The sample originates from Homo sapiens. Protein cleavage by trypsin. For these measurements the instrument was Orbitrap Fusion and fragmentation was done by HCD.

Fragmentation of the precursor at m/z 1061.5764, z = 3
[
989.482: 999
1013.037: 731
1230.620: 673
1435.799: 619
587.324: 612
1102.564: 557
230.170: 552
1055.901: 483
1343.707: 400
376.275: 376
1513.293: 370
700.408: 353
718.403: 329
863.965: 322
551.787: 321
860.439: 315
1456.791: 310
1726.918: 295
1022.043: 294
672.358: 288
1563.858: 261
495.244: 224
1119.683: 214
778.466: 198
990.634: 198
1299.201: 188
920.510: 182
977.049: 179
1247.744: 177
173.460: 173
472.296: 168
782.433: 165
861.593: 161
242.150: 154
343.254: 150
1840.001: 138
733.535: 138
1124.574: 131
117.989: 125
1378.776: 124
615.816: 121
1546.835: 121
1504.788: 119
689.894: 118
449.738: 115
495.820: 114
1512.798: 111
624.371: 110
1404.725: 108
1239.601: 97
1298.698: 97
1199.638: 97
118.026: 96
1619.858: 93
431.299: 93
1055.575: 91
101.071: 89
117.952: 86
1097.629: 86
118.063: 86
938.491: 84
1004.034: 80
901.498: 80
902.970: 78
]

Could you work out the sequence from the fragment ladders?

The precursor has m/z 1061.5764 and charge 3+, which gives a neutral mass of 3181.707 Da.

y series, C-terminal residue first, counted from water plus a proton (19.018):
y1 376.275: +357.257 = K(+229.16)
y2 733.535: +357.260 = K(+229.16)
y3 861.593: +128.058 = Q
y4 990.634: +129.041 = E
y5 1119.683: +129.049 = E
y6 1247.744: +128.061 = Q
y7 1378.776: +131.032 = M
y8 1435.799: +57.023 = G
y9 1563.858: +128.059 = Q
y10 1726.918: +163.060 = Y
y11 1840.001: +113.083 = L/I
Subtracting the last y ion from MH+: 1342.71 = unidentified residues

Beginning at a proton (1.007), read the b ions from the N-terminus:
b1 343.254: +342.247 = L/I with the terminal +229.16
b2 472.296: +129.042 = E
b3 587.324: +115.028 = D
b4 700.408: +113.084 = L/I
b5 860.439: +160.031 = C(+57.02)
b6 989.482: +129.043 = E
b7 1102.564: +113.082 = L/I
b8 1230.620: +128.056 = Q
b9 1343.707: +113.087 = L/I
b10 1456.791: +113.084 = L/I
b11 1619.858: +163.067 = Y

The matched sequence, (+229.16)-LEDLC(+57.02)ELQLLYQGMQEEQK(+229.16)K(+229.16), has a theoretical mass of 3181.697 Da. The steps do not tell L from I, so the letters chosen there are not shown by the ladders.

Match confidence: secure
Interpreted peaks: 101.071 imm. Q, 230.170 whole tag, 242.150 int. LQ, 343.254 b1, 376.275 y1, 431.299 y3²⁺, 472.296 b2, 495.820 y4²⁺, 587.324 b3, 624.371 y6²⁺, 689.894 y7²⁺, 700.408 b4, 718.403 y8²⁺, 733.535 y2, 782.433 y9²⁺, 860.439 b5, 861.593 y3, 863.965 y10²⁺, 920.510 y11²⁺, 977.049 y12²⁺, 989.482 b6, 990.634 y4, 1055.575 precursor-H2O³⁺, 1055.901 precursor-NH3³⁺, 1097.629 y14²⁺, 1102.564 b7, 1119.683 y5, 1230.620 b8, 1247.744 y6, 1298.698 y17²⁺, 1299.201 y17²⁺+i, 1343.707 b9, 1378.776 y7, 1435.799 y8, 1456.791 b10, 1546.835 y9-NH3, 1563.858 y9, 1619.858 b11, 1726.918 y10, 1840.001 y11